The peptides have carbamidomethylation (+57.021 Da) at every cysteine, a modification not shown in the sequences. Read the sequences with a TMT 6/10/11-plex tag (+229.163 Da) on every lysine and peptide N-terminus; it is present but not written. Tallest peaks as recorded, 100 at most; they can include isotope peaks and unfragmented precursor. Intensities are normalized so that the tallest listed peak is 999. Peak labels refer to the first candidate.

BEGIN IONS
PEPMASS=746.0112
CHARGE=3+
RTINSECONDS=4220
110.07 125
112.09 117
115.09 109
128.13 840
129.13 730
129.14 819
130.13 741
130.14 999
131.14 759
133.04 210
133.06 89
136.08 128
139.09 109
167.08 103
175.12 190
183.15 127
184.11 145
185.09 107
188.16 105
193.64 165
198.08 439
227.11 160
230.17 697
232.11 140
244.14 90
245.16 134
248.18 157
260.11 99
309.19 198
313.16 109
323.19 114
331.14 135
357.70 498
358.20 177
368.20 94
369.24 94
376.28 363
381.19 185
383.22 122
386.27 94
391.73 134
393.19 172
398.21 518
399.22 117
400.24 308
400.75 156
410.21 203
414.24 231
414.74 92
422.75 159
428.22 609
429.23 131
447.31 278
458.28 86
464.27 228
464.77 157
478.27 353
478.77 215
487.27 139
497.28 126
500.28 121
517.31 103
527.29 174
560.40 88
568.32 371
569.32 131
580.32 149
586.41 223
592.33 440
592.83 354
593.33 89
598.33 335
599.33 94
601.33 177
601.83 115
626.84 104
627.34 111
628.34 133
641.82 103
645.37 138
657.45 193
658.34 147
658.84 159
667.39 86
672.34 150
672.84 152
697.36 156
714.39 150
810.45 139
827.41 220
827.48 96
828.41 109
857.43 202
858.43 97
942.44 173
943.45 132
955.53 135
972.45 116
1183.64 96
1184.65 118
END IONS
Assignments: y1 +R (175.12) | b1 +R (386.27) | b1^2 (193.64) | b2 +M (517.31) | b3 +Q (645.37) | b3^2 (323.19) | y2-H3PO4 (244.14) | y4-H3PO4 (428.22) | y5-H3PO4 (527.29) | y6-H3PO4 (598.33) | y8-H3PO4 (857.43) | y9-H3PO4 (972.45) | b2-NH3 (500.28) | b3-NH3 (628.34) | b4-H3PO4 (714.39) | b4-H3PO4^2 (357.70) | b5-H3PO4 (827.48) | b5-H3PO4^2 (414.24) | b6-H3PO4 (955.53) | b6-H3PO4^2 (478.27) | b8-H3PO4 (1183.64) | b8-H3PO4^2 (592.33) | b9-H3PO4^2 (672.34) | CVA internal (331.14) | Imm-R-NH3 (112.09) | Imm-C(cam) (133.04) | cleaved tag (230.17) | reporter (128.13) | reporter (129.13) | reporter (129.14) | reporter (130.13) | reporter (130.14) | reporter (131.14) | b4-H3PO4^2 isotope (358.20) | b5-H3PO4^2 isotope (414.74) | y4-H3PO4 isotope (429.23) | b6-H3PO4^2 isotope (478.77) | b8-H3PO4^2 isotope (592.83) | b8-H3PO4^2 2nd isotope (593.33) | y6-H3PO4 isotope (599.33) | b9-H3PO4^2 isotope (672.84) | y8-H3PO4 isotope (858.43) | b8-H3PO4 isotope (1184.65)
Possible peptides:
1. RMQS[Phospho]LQLDCVAVPSS[Phospho]R (high)
2. RMQS[Phospho]LQLDCVAVPS[Phospho]SR (very low)
The peaks do not settle the modification site.
Formula: C83[13C]4H153N26[15N]O33P2S2; Intensity explained: 57%; Protein: Receptor-interacting serine/threonine-protein kinase 1 (RIPK1, Q13546); Organism: Homo sapiens; Observed mass: 2235.012 Da; Residues the ladder does not order: S4-S15

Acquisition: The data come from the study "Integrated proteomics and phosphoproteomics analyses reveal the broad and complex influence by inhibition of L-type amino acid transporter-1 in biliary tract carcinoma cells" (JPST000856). Sample organism: Homo sapiens. Sample details: strain: KKU-100; material: biliary tract cancer cells; extract: IMAC phosphopeptide enrichment. Digestion enzyme: trypsin. The mass spectrometer used for acquisition was Q Exactive.